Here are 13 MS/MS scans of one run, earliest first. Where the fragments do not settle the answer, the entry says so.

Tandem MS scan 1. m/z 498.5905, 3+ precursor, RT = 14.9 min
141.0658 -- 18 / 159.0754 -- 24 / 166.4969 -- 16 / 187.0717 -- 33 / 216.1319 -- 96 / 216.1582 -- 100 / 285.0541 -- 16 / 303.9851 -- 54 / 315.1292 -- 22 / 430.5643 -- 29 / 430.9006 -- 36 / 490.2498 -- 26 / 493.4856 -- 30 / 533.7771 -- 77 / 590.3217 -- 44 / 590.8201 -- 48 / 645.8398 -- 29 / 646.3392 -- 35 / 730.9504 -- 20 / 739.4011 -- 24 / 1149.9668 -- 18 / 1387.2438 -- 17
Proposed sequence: ADQLAQQAHNNRK
Match probability: 90%
Theoretical neutral mass: 1492.7495 Da
Protein: Corticoliberin (CRH, Q95MI6)
Annotation: 159.0754 (a2); 187.0717 (b2); 315.1292 (b3); 533.7771 (y9++); 590.3217 (y10++); 590.8201 (y10++ 13C); 645.8398 (y11-NH3++); 646.3392 (y11-NH3++ 13C); 739.4011 (y6)

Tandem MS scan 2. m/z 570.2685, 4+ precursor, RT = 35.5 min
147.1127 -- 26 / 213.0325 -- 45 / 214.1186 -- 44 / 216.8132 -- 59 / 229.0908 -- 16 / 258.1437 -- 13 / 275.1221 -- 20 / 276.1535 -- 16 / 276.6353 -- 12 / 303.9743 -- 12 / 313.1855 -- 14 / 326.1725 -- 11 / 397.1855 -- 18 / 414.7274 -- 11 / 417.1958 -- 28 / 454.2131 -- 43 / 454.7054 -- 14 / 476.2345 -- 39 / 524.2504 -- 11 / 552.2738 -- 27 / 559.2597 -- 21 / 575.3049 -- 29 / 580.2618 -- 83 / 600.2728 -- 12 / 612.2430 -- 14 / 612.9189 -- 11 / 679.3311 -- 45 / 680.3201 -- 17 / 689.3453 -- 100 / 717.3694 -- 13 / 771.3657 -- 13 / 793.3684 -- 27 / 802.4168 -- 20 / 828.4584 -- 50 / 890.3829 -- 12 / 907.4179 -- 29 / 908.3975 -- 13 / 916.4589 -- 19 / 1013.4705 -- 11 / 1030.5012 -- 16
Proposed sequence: HYEAVHDAGNDSSHGGEALALK
Match probability: 60%
Annotation: 147.1127 (y1); 476.2345 (y15+++); 600.2728 (b5); 612.2430 (b18+++); 771.3657 (y16++)
Probably mixed in: HHAAYVNNLNVAEEK, 3+, precursor 570.29. Ions: 275.1221 (b2); 276.1535 (y2); 417.1958 (b4); 575.3049 (y5); 580.2618 (b5); 679.3311 (b6); 689.3453 (y6); 793.3684 (b7); 907.4179 (b8)

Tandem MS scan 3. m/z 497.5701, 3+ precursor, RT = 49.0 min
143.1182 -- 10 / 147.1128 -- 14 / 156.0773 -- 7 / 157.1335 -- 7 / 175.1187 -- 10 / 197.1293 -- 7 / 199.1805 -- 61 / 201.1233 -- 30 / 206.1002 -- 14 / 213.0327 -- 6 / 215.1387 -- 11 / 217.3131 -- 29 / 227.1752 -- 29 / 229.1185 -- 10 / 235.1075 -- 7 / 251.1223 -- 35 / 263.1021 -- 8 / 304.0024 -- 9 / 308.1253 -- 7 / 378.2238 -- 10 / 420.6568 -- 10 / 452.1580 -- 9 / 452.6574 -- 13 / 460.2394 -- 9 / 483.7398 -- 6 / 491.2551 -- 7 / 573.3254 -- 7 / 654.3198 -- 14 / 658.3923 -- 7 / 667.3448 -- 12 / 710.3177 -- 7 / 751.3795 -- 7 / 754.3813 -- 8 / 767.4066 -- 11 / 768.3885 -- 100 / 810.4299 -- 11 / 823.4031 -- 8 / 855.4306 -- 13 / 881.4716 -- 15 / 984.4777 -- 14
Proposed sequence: MFDLETNEHVQK
Match probability: 90%
Theoretical neutral mass: 1489.6871 Da
Protein: A-type potassium channel modulatory protein DPP6 (DPP6, P42659)
Annotation: 147.1128 (y1); 251.1223 (a2); 483.7398 (y8-H2O++); 754.3813 (y6); 855.4306 (y7); 984.4777 (y8)

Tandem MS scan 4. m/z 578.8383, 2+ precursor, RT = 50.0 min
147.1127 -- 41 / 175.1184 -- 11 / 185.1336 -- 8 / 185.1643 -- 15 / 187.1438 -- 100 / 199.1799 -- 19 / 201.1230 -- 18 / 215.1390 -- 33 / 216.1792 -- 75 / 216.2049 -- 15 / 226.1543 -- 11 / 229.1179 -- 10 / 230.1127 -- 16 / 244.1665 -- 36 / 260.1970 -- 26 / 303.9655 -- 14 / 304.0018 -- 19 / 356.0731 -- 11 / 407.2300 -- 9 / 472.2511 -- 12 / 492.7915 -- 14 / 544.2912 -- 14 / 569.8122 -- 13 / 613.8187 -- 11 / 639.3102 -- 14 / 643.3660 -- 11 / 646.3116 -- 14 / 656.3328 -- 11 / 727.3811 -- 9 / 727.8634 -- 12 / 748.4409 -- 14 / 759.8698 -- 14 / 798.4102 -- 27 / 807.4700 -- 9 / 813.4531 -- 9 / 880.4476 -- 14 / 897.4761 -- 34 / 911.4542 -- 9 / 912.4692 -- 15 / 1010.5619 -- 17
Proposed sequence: RADALEAAVLK
Match probability: 99%
Theoretical neutral mass: 1155.6612 Da
Protein: Constitutive coactivator of PPAR-gamma-like protein 1 (FAM120A, A6H7H1)
Annotation: 147.1127 (y1); 260.1970 (y2); 639.3102 (b6-NH3); 656.3328 (b6); 798.4102 (b8); 880.4476 (b9-NH3); 897.4761 (b9); 1010.5619 (b10)

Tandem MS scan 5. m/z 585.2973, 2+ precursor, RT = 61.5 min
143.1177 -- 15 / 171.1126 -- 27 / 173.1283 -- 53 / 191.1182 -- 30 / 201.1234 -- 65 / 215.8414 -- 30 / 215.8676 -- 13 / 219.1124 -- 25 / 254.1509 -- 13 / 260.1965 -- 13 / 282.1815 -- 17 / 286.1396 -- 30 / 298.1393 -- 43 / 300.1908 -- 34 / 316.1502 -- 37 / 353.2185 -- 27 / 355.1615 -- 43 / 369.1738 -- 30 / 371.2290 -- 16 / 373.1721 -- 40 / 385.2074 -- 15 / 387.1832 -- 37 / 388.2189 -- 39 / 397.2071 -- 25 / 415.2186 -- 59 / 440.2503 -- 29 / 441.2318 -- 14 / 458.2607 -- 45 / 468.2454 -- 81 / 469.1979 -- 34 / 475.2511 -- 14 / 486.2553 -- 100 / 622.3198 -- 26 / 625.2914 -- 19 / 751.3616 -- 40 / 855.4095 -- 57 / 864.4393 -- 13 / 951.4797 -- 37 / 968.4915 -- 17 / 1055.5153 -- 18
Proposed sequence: FASLEFSPGSK
Match probability: 99%
Theoretical neutral mass: 1168.5764 Da
Protein: ER membrane protein complex subunit 1 (EMC1, A0A3Q1M901)
Annotation: 191.1182 (a2); 219.1124 (b2); 388.2189 (y4); 475.2511 (y5); 622.3198 (y6); 751.3616 (y7); 864.4393 (y8); 951.4797 (y9)

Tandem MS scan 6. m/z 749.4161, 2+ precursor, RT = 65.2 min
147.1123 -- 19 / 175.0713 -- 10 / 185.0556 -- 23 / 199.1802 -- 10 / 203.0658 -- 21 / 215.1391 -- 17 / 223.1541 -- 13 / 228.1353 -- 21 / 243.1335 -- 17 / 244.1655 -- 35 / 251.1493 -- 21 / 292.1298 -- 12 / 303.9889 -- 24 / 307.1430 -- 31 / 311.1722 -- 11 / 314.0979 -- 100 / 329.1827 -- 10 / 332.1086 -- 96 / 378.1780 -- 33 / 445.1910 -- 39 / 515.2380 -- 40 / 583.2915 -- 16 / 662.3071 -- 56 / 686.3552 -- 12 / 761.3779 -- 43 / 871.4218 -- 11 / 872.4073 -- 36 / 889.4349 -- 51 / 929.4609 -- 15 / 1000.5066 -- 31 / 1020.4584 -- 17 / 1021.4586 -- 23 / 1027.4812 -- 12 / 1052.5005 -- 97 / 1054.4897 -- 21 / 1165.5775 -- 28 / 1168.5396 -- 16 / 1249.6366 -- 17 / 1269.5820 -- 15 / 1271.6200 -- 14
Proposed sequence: ILTGIADTEAVAAPR
Match probability: 60%
Next best: GIGTAYEGHVRIPK, 5%
Another sequence also explains some of the peaks.
Annotation under the best match: 199.1802 (a2); 929.4609 (y9); 1000.5066 (y10)

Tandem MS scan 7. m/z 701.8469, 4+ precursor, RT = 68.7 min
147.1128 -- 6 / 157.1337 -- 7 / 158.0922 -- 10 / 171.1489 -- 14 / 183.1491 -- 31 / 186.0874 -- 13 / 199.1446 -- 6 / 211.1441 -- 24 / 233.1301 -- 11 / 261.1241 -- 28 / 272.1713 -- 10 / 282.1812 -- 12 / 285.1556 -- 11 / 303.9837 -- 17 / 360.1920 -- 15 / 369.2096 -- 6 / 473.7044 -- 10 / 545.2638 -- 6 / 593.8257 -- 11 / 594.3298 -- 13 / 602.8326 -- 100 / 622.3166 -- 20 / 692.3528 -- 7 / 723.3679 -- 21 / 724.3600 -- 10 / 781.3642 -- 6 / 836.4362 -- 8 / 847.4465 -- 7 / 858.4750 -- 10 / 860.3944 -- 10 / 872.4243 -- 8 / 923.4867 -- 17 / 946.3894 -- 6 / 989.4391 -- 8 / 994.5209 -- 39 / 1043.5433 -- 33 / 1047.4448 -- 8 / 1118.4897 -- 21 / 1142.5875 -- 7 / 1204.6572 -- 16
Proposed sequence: HHQEEVGELLGQIQSSSAAQTQAEAR
Match probability: 60%
Annotation: 158.0922 (y1-NH3); 473.7044 (b8++); 724.3600 (y14++); 946.3894 (b8); 994.5209 (y19++)
Probably mixed in: NAVEEYVYEMR, 2+, precursor 701.82. Ions: 186.0874 (b2); 285.1556 (b3); 860.3944 (y6); 989.4391 (y7); 1118.4897 (y8)

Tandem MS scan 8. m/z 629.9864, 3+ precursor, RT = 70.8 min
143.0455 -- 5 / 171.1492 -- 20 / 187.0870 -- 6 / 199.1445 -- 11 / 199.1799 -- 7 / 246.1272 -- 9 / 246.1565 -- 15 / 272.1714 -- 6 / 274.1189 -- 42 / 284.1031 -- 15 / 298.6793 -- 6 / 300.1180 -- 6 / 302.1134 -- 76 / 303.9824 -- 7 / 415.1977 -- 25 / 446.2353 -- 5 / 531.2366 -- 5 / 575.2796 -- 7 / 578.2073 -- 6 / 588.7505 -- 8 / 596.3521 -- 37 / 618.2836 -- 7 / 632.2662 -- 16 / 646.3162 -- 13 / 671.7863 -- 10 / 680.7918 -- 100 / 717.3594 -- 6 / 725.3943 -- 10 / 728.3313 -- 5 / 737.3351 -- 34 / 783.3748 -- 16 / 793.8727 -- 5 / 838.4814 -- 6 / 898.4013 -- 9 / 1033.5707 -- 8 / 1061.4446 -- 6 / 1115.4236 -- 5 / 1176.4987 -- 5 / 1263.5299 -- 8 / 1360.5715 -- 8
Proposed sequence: VSFEVSDASQLEPVQPR
Match probability: 90%
Theoretical neutral mass: 1886.9374 Da
Protein: ATP-dependent 6-phosphofructokinase (PFKP, E1BCW3)
Annotation: 272.1714 (y2); 298.6793 (y5++); 596.3521 (y5); 725.3943 (y6); 838.4814 (y7)
Probably mixed in: DWILPSDYDHAEAEAR, 3+, precursor 629.95. Ions: 246.1565 (y2); 302.1134 (b2); 415.1977 (b3); 446.2353 (y4); 575.2796 (y5); 646.3162 (y6); 783.3748 (y7); 898.4013 (y8); 1176.4987 (y10); 1263.5299 (y11); 1360.5715 (y12)

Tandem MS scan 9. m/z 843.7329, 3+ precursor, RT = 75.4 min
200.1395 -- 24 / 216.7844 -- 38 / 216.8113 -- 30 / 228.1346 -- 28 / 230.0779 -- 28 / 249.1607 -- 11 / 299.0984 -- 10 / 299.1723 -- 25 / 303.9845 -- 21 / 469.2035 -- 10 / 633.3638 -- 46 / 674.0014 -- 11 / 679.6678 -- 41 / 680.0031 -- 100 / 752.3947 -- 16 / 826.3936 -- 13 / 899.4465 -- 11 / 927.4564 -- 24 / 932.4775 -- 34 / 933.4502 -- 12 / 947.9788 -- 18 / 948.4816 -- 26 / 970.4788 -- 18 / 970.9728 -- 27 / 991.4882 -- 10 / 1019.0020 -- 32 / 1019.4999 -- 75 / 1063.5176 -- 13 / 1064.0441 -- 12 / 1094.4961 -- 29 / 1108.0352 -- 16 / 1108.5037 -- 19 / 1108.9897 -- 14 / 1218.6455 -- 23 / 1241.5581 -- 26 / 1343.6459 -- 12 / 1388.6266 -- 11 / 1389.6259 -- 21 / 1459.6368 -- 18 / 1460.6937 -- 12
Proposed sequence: DNSSGSSPLDQVHSSVPSDPLFEK
Match probability: 85%
Theoretical neutral mass: 2528.1667 Da
Protein: RING-type E3 ubiquitin transferase (PJA2, A6QR43)
Annotation: 230.0779 (b2); 299.0984 (b3-H2O); 633.3638 (y5); 899.4465 (y16++); 932.4775 (y8); 947.9788 (y17++); 948.4816 (y17++ 13C); 991.4882 (y18++); 1063.5176 (y20++)

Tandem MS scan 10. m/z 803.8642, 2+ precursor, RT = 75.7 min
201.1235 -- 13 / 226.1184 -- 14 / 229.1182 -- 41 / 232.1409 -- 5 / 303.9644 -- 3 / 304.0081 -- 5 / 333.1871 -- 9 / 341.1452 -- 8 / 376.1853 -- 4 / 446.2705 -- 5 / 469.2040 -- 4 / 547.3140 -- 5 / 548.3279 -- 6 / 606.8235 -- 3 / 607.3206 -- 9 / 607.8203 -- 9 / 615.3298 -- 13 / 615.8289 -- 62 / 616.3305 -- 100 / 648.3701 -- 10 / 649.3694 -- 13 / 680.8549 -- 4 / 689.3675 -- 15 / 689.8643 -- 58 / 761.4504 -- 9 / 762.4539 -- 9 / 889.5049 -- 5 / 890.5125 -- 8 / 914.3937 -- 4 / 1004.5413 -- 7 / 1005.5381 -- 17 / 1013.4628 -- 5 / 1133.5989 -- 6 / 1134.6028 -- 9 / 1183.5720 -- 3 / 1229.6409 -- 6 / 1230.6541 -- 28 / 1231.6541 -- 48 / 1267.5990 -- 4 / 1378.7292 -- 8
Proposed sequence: M[Oxidation]EFGIVYSC[Carbamidomethyl]LEDK
Match probability: 90%
Theoretical neutral mass: 1605.7055 Da
Protein: Inositol monophosphatase 1 (IMPA1, P20456)
Annotation: 914.3937 (y7); 1013.4628 (y8); 1183.5720 (y10)
Probably mixed in: VEFPQDQLTTLTGR, 2+, precursor 802.92. Ions: 229.1182 (b2); 232.1409 (y2); 333.1871 (y3); 376.1853 (b3); 446.2705 (y4); 648.3701 (y6); 761.4504 (y7); 889.5049 (y8); 1004.5413 (y9); 1229.6409 (y11)

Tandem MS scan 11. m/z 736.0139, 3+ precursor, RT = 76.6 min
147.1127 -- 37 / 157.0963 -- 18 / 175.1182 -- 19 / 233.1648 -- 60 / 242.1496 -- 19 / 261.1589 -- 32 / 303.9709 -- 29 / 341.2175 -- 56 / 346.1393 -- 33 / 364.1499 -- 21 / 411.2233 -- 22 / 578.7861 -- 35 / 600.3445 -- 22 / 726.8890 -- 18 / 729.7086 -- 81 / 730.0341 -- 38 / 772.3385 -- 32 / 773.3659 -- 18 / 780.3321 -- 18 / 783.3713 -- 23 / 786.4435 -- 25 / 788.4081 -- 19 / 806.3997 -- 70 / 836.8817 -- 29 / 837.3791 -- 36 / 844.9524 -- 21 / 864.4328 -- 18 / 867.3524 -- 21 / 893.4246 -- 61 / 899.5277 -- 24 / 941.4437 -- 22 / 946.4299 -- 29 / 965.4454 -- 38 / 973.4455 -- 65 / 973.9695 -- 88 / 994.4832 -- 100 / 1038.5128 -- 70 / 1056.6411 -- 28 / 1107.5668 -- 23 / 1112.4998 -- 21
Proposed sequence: IFSWLQQEGHLSEEEM[Oxidation]AR
Match probability: 90%
Theoretical neutral mass: 2205.0161 Da
Protein: Trifunctional purine biosynthetic protein adenosine-3 (GART, Q59A32)
Annotation: 175.1182 (y1); 233.1648 (a2); 261.1589 (b2); 780.3321 (y6); 836.8817 (y14++); 837.3791 (y14++ 13C); 867.3524 (y7); 941.4437 (y16-CH4SO++); 973.4455 (y16++)
Probably mixed in: ESFLTSPEELYR, 2+, precursor 735.86. Ions: 364.1499 (b3); 806.3997 (y6); 994.4832 (y8); 1107.5668 (y9)

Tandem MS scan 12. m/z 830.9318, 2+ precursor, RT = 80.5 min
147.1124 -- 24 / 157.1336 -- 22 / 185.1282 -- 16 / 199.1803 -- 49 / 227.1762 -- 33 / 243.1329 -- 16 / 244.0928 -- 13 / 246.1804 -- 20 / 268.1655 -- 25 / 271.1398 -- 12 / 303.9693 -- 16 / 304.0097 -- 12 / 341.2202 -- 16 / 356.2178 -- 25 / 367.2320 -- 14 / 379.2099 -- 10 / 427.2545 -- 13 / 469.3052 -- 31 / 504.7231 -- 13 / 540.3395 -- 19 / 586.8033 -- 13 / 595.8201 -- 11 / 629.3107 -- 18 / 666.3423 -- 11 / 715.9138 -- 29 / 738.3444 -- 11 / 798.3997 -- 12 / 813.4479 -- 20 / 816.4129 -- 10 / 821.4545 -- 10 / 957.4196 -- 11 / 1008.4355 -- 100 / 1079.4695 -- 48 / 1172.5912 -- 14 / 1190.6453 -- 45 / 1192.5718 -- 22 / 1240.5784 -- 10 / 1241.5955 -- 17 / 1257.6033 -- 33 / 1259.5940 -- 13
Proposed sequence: IILEIAPTSDNDFGR
Match probability: 90%
Theoretical neutral mass: 1659.8468 Da
Protein: Neural cell adhesion molecule 2 (NCAM2, A0A3Q1MA33)
Annotation: 199.1803 (a2); 227.1762 (b2); 356.2178 (ILE internal); 379.2099 (y3); 427.2545 (LEIA internal); 469.3052 (b4); 504.7231 (y9++); 1008.4355 (y9); 1079.4695 (y10); 1192.5718 (y11)

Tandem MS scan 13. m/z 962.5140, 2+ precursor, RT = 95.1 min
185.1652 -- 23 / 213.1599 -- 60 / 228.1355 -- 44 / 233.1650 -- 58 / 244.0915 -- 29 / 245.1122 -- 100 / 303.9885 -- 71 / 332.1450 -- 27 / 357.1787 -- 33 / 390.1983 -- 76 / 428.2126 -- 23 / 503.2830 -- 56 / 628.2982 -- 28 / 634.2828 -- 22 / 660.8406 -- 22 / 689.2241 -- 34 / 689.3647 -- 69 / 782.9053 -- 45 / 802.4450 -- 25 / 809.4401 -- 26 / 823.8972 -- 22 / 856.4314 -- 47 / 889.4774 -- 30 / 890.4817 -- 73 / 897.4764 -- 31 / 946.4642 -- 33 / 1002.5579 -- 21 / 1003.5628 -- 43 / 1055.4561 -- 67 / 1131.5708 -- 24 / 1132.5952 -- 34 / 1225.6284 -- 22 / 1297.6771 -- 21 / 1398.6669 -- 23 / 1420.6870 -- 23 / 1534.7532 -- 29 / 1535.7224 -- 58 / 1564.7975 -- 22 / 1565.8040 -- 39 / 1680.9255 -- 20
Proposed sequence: LVFPLEDNVRLPAQSPE
Match probability: 90%
Theoretical neutral mass: 1923.0102 Da
Protein: Sodium/hydrogen exchanger (SLC9A7, A0AAA9TML0)
Annotation: 185.1652 (a2); 213.1599 (b2); 245.1122 (y2); 332.1450 (y3); 628.2982 (y6); 782.9053 (y14++); 856.4314 (y15++); 897.4764 (y8); 1225.6284 (y11); 1564.7975 (y14); 1565.8040 (y14 13C)
Probably mixed in: FLQDC[Carbamidomethyl]QELSLWINEK, 2+, precursor 961.97. Ions: 390.1983 (y3); 503.2830 (y4); 689.3647 (y5); 802.4450 (y6); 889.4774 (y7); 1002.5579 (y8)

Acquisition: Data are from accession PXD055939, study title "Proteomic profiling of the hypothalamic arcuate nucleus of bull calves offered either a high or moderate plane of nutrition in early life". organism=Bos taurus. Tissue homogenised with beads, protein extracted and digested with the PreOmics iST kit; peptides in 3% acetonitrile/0.1% formic acid analysed by label-free nanoLC-MS/MS on an M-Class UPLC coupled to a Q Exactive HF-X; MaxQuant/Andromeda search. Sample conditions: material: hypothalamic arcuate nucleus. The proteins were cleaved with trypsin. Fragmentation technique: HCD.